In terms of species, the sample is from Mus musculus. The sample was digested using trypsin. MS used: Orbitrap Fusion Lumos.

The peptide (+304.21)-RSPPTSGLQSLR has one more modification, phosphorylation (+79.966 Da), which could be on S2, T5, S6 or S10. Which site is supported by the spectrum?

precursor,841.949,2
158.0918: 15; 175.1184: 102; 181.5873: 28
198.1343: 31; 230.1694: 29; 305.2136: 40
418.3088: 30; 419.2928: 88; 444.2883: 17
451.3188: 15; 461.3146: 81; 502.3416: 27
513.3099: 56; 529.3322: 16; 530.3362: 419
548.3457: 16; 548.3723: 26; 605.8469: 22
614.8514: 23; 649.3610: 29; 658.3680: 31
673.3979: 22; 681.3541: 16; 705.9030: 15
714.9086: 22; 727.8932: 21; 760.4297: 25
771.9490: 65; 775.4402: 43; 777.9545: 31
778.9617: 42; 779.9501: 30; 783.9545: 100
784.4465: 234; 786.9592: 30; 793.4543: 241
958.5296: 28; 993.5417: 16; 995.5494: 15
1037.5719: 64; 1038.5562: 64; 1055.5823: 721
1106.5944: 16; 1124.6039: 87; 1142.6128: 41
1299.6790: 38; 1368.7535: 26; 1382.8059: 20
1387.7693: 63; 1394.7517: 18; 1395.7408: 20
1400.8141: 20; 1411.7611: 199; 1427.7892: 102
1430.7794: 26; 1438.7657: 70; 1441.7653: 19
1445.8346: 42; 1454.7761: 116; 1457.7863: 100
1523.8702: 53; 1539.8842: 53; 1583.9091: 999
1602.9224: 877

The site that agrees with y9 at 958.5296 and y10 at 1055.5823 is S2 and not T5. ion(s): y7 at 760.4297, y9 at 958.5296 and y10 at 1055.5823 | fits: S2 | does not fit: S6. Evidence: y7 at 760.4297, y9 at 958.5296 and y10 at 1055.5823. Fits S2. Does not fit S10. Answer: S2 ((+304.21)-RS(+79.97)PPTSGLQSLR).

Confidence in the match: 99%
Peak annotations:
175.1184,y1
673.3979,y6
760.4297,y7
958.5296,y9
1055.5823,y10
461.3146,b1
158.0918,y1-NH3
1037.5719,y10-H2O
1038.5562,y10-NH3
1124.6039,y11-H3PO4
530.3362,b2-H3PO4
605.8469,b9-H3PO4(2+)
649.3610,b10-H3PO4(2+)
705.9030,b11-H3PO4(2+)
305.2136,tag ion